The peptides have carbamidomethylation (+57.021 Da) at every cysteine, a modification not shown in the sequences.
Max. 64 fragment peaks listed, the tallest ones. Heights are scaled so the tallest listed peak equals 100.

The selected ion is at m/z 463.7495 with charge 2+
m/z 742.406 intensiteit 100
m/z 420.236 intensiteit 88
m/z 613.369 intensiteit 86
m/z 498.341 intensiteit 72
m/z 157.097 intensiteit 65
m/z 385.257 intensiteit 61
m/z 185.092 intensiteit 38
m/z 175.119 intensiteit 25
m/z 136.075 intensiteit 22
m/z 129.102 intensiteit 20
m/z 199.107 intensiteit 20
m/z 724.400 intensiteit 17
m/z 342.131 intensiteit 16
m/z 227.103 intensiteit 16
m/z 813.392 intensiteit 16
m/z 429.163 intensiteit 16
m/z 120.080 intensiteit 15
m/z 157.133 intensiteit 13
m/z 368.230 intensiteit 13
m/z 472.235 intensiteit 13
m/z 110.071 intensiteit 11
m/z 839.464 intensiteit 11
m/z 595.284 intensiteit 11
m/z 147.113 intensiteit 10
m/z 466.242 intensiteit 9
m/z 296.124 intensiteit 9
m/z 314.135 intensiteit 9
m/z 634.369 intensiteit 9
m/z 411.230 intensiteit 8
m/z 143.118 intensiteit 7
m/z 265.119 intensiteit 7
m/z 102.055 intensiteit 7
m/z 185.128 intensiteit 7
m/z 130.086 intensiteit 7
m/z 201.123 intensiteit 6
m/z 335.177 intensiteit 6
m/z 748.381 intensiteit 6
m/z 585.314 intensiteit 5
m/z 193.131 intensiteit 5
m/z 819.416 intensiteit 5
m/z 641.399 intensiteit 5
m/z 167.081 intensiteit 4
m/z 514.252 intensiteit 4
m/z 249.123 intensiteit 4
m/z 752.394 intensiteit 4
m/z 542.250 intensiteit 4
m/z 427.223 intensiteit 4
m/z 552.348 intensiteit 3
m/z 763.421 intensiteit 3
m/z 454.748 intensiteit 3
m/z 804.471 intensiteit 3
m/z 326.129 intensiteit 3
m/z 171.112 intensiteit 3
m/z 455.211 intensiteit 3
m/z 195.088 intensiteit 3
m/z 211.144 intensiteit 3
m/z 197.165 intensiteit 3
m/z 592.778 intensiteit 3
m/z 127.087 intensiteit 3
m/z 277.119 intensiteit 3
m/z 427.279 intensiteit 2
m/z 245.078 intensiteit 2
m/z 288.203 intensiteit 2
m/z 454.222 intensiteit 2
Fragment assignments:
102.06	Imm-E
157.10	a2
167.08	b2-H2O
175.12	y1
185.09	b2
199.11	internal-PE-CO
211.14	internal-LP
227.10	internal-PE
245.08	internal-ED
288.20	y2
296.12	b3-H2O
314.14	b3
342.13	internal-PED
368.23	y3-NH3
385.26	y3
411.23	y7-H2O++
420.24	y7++
429.16	b4
454.75	precursor-H2O++
498.34	y4
514.25	a5
542.25	b5
613.37	y5
724.40	y6-H2O
742.41	y6
752.39	b7
839.46	y7
Best match: SPEDLPLR, 0.99
Modifications: none | Monoisotopic mass: 925.4869 Da | Precursor mass error: -2.6 ppm | Protein: Wolframin (WFS1, O76024)

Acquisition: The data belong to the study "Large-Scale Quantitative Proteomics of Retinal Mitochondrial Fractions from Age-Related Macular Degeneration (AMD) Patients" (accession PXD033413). The sample is from Homo sapiens. Proteins were subjected to digestion with trypsin. Run on Orbitrap Fusion Lumos.